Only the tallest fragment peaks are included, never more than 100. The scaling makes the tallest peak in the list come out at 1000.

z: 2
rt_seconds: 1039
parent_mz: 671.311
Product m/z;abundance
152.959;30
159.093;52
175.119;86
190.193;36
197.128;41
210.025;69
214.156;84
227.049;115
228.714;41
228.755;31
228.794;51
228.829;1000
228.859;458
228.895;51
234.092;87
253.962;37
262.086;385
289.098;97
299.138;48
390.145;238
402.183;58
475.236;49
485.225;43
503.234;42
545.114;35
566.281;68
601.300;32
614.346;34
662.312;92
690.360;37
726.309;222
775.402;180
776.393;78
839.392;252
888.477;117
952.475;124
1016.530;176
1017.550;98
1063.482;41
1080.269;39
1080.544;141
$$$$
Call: TC[Carbamidomethyl]QILC[Carbamidomethyl]MM[Oxidation]LR
ID confidence: toss-up
Competing matches: TC[Carbamidomethyl]QILC[Carbamidomethyl]M[Oxidation]MLR - toss-up
The site of the modification is ambiguous.
Protein: Probable ATP-dependent RNA helicase DDX49 (DDX49, Q9Y6V7); Position in protein: 260-269; Taxon: Homo sapiens; Neutral mass: 1340.607 Da
Fragment matches, assuming the first: b2 at 262.086, y6 at 839.392, b3 at 390.145, y5 at 726.309, y6-64 at 775.402, y8 at 1080.544, y7 at 952.475, y7-64 at 888.477, precursor-18(2+) at 662.312, a2 at 234.092, y1 at 175.119, y4 at 566.281, C[Carbamidomethyl]QI internal at 402.183, a4 at 475.236, b4-18 at 485.225, b4 at 503.234

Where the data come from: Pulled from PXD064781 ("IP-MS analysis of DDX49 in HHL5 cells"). The specimen is from Homo sapiens. Sample conditions: strain: HHL5; material: hepatocyte cell line cells; treatment: oleic acid/palmitic acid; time: 24 h; extract: anti-Flag immunoprecipitation, SDS-PAGE lane. The digesting enzyme was trypsin. Fragmentation was carried out by HCD, with Orbitrap Exploris 480 as the instrument.